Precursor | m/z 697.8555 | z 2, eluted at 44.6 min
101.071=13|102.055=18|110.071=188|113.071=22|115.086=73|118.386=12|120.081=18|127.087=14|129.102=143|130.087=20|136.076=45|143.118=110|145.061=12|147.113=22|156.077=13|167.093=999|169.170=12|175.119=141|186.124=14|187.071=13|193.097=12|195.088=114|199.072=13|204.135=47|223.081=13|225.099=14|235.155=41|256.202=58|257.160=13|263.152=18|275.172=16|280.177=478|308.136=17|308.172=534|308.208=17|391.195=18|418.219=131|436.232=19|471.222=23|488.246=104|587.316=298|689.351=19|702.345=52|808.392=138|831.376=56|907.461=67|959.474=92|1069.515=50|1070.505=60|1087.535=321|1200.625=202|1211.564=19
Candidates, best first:
1. H(cam)IQKEDVPSER 60%
2. (cam)-HIQKEDVPSER 30%
The site of the modification is ambiguous.
Precursor neutral mass: 1393.696 Da
Fragment assignments for the first candidate: 175.119 [y1] | 391.195 [y3] | 488.246 [y4] | 587.316 [y5] | 702.345 [y6] | 831.376 [y7] | 959.474 [y8] | 1087.535 [y9] | 1200.625 [y10] | 308.172 [b2] | 436.232 [b3] | 808.392 [b6] | 907.461 [b7] | 471.222 [y4-NH3] | 1069.515 [y9-H2O] | 1070.505 [y9-NH3] | 418.219 [b3-H2O] | 167.093 [a1] | 280.177 [a2] | 689.351 [prec-NH3++] | 257.160 [internal QK] | 101.071 [imm(Q)] | 102.055 [imm(E)] | 110.071 [imm(H)]

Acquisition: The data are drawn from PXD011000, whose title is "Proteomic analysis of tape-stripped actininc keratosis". Sample: Homo sapiens. Sample conditions: material: skin stratum corneum (tape strip); clinical group: actinic keratosis lesion. Digestion: trypsin. Mass spectrometer: Q Exactive. Fragmentation method: HCD.